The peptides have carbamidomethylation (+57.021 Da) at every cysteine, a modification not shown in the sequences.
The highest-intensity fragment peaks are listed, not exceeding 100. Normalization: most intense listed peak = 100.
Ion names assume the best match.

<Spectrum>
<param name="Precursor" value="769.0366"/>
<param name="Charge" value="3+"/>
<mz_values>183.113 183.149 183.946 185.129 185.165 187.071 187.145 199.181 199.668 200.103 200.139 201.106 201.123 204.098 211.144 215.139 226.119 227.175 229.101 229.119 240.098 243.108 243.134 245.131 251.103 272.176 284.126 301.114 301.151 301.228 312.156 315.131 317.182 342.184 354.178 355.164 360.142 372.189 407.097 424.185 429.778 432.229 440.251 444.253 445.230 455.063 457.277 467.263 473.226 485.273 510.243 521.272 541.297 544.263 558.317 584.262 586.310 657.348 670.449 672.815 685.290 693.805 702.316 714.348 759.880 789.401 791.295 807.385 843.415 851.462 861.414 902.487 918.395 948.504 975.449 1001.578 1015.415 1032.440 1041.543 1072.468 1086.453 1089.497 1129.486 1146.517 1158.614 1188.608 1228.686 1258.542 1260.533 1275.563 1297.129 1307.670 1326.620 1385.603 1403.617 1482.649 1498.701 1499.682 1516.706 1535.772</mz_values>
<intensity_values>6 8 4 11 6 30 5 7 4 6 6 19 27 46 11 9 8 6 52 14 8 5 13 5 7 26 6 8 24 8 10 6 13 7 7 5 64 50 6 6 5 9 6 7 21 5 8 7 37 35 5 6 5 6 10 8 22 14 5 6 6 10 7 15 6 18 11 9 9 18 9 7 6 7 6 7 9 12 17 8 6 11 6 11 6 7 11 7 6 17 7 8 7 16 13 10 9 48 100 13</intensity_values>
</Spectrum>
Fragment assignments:
int. LP-CO: 183.149
int. AI: 185.129
y2-NH3: 187.071
int. IL-CO: 199.181
int. AQ: 200.103
int. PM-CO: 201.106
y2: 204.098
int. LP: 211.144
int. IL: 227.175
int. PM: 229.101
int. MI: 245.131
b3-NH3: 284.126
int. NGE: 301.114
b3: 301.151
int. GEQ: 315.131
y3: 317.182
int. LPM: 342.184
b4-H2O: 354.178
b4-NH3: 355.164
int. PMM: 360.142
b4: 372.189
a5: 457.277
b5-H2O: 467.263
int. LPMM: 473.226
b5: 485.273
int. PMMIL: 586.310
int. PMMILA: 657.348
b7: 714.348
y7: 789.401
b8: 861.414
y8: 902.487
b9: 975.449
b10-NH3: 1072.468
b10: 1089.497
b11-NH3: 1129.486
b11: 1146.517
b12-NH3: 1258.542
b12: 1275.563
b13-H2O: 1385.603
b13: 1403.617
b14-H2O: 1498.701
b14-NH3: 1499.682
b14: 1516.706
Sequence: TAQAINDFNNGEQLPMMILAN
Certainty: 0.99
Not ruled out: -
Molecular formula: C98H157N27O33S2; Monoisotopic mass: 2304.0879 Da; Share of listed intensity explained: 62%; From protein: Acetyl-CoA carboxylase (ACC1, Q00955); Position in protein: 1932-1952; Stretches of unproven order: T1-Q3, N6-D7, P15-I18, A20-N21

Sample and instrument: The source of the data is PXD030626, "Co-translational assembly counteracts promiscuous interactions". Sampled organism(s): Saccharomyces cerevisiae. Sample details: material: affinity pull-down eluate. The peptides come from proteins digested with trypsin. Measurements were performed with Orbitrap Fusion Lumos as the instrument. Multiply charged fragments may be listed at their singly charged m/z, since the data were charge-deconvoluted.